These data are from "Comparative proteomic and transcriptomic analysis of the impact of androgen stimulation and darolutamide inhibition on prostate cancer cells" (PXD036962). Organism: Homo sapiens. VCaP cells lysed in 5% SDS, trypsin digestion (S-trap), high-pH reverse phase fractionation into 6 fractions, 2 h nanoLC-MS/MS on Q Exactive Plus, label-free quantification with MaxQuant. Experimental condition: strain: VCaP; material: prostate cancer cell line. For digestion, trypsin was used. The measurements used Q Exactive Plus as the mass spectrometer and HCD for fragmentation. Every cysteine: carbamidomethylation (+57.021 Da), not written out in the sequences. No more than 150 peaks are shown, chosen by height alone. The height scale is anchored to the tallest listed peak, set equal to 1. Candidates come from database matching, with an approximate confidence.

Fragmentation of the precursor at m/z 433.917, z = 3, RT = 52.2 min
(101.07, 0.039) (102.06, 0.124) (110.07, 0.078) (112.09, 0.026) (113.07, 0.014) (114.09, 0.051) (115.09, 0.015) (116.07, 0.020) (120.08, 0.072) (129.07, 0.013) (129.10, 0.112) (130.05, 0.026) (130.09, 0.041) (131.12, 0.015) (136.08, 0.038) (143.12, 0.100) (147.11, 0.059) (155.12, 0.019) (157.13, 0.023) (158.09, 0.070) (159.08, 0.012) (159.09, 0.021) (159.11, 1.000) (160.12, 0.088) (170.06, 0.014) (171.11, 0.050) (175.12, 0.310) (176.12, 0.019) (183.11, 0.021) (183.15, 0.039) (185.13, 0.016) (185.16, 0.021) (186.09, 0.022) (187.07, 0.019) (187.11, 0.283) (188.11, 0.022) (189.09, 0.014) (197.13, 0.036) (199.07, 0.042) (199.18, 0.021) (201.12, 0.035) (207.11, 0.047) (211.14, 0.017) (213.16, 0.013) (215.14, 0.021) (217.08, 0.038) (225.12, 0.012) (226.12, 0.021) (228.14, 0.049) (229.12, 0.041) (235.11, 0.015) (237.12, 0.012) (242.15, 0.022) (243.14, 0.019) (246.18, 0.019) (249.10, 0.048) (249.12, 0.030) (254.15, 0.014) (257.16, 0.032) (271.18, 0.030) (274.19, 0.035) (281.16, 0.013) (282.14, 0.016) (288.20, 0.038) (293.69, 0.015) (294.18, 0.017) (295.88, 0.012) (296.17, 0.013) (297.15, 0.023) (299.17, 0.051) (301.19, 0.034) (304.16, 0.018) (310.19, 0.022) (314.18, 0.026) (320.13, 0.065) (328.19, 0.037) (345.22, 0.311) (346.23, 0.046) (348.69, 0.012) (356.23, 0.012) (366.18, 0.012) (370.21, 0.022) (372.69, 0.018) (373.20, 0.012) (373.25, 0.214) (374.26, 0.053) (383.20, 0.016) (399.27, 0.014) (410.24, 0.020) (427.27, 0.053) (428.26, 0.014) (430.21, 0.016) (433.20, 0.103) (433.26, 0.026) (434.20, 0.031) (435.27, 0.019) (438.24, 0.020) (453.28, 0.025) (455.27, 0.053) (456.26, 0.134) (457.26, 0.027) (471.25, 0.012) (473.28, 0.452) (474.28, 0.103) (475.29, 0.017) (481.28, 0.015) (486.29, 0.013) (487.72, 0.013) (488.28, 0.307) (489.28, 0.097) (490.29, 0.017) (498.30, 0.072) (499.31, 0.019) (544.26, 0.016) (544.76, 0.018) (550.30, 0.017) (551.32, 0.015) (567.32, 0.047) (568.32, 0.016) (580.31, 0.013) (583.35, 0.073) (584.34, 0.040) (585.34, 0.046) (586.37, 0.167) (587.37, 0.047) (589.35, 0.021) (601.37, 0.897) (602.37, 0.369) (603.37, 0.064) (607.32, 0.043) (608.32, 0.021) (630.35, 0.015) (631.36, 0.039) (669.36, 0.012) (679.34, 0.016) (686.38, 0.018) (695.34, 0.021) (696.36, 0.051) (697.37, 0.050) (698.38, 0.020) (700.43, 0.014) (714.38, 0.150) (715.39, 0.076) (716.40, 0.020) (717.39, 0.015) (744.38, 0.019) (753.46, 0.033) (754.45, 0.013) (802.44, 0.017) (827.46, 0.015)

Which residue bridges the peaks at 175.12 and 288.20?
The observed gap, 113.08, agrees with the residue mass of leucine or isoleucine (L/I), 113.08.

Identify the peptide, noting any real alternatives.
KNALASEIQGLR
Certainty: 0.99

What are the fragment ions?
175.12 y1, 288.20 y2, 345.22 y3, 473.28 y4, 586.37 y5, 293.69 y5^2+, 802.44 y7, 243.14 b2, 314.18 b3, 427.27 b4, 498.30 b5, 585.34 b6, 714.38 b7, 827.46 b8, 158.09 y1-NH3, 271.18 y2-NH3, 455.27 y4-H2O, 456.26 y4-NH3, 226.12 b2-NH3, 113.07 b2-H2O^2+, 296.17 b3-H2O, 297.15 b3-NH3, 410.24 b4-NH3, 481.28 b5-NH3, 567.32 b6-H2O, 696.36 b7-H2O, 348.69 b7-H2O^2+, 399.27 a4, 686.38 a7, 299.17 internal-NAL, 370.21 internal-NALA, 101.07 imm Q, 102.06 imm E, 112.09 imm R-NH3, 176.12 y1 isotope, 346.23 y3 isotope, 457.26 y4-NH3 isotope, 474.28 y4 isotope, 475.29 y4 2nd isotope, 499.31 b5 isotope, 587.37 y5 isotope, 715.39 b7 isotope

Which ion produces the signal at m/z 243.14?
m/z 243.14 corresponds to b2, i.e. the first 2 residues (KN), charge 1+.